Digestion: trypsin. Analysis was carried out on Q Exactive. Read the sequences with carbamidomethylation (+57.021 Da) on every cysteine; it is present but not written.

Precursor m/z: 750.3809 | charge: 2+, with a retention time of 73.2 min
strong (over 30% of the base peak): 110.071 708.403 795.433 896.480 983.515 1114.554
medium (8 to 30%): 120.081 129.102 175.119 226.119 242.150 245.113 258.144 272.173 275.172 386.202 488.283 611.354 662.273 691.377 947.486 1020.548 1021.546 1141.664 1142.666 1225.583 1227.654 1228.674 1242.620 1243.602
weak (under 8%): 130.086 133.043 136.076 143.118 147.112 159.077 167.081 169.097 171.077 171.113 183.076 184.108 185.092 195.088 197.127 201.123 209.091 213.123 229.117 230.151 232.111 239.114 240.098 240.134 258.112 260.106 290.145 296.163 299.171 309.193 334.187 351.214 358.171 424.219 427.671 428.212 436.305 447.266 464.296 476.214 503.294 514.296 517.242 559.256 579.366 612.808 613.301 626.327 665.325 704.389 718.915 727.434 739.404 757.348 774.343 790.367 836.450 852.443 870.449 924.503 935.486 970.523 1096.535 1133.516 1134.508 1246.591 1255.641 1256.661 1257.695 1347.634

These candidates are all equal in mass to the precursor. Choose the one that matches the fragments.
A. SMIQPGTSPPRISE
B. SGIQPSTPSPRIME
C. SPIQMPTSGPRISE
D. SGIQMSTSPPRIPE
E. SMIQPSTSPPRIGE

Option D. Matching the b and y ions to the spectrum gives 0 for A, 4 for B, 1 for C, 13 for D and 0 for E.

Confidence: 99%
Peak assignments:
143.118: GI-CO internal
167.081: SP-H2O internal
171.113: GI internal
185.092: SP internal
230.151: a3
232.111: QM-CO internal
240.134: b3-H2O
242.150: IQ internal
245.113: y2
258.144: b3
260.106: QM internal
299.171: GIQ internal
351.214: PPR internal
386.202: b4
464.296: PPRI internal
514.296: y4
517.242: b5
611.354: y5
612.808: y11-H2O++
613.301: y11-NH3++
691.377: y6-NH3
708.403: y6
774.343: b8-H2O
795.433: y7
896.480: y8
983.515: y9
1096.535: y10-H2O
1114.554: y10
1225.583: y11-NH3
1227.654: a12
1242.620: y11
1255.641: b12